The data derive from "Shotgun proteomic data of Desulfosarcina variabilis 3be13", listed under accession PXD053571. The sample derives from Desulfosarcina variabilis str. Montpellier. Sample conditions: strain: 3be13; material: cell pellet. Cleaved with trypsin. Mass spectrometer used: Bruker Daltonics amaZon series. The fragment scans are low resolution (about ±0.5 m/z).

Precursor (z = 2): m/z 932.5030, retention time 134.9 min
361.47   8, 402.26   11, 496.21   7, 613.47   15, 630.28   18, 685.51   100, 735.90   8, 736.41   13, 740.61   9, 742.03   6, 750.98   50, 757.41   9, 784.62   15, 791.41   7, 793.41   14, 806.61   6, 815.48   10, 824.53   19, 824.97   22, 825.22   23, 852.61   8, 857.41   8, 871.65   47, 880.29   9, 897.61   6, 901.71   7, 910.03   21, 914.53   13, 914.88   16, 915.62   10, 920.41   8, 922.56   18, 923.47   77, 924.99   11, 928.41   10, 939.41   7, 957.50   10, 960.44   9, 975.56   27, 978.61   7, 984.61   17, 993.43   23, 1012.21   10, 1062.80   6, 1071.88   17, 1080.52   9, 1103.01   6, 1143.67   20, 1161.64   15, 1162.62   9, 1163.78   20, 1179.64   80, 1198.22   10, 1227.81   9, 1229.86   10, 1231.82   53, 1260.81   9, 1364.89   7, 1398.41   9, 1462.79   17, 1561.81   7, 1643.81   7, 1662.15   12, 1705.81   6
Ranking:
* TDFPSSGTSISVPSVVVGK	0.99
Theoretical neutral mass: 1862.9626 Da
Precursor error: +15.5 ppm
Share of listed intensity explained: 53%
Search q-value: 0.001
Source protein: Chemotaxis protein CheX (cheX64H, A0A5K7ZF49)
Explained peaks: y4 = 402.26, y7 = 685.51, y16-H2O^2 = 742.03, y16^2 = 750.98, y8 = 784.62, b8 = 793.41, y17-H2O^2 = 815.48, y17^2 = 824.53, y9 = 871.65, precursor-H2O^2 = 923.47, b10-H2O = 975.56, y10 = 984.61, b10 = 993.43, b11 = 1080.52, b12-H2O = 1161.64, b12-H2O M+1 = 1162.62, b12 = 1179.64, y13 = 1229.86, b15 = 1462.79, b16 = 1561.81, b17-NH3 = 1643.81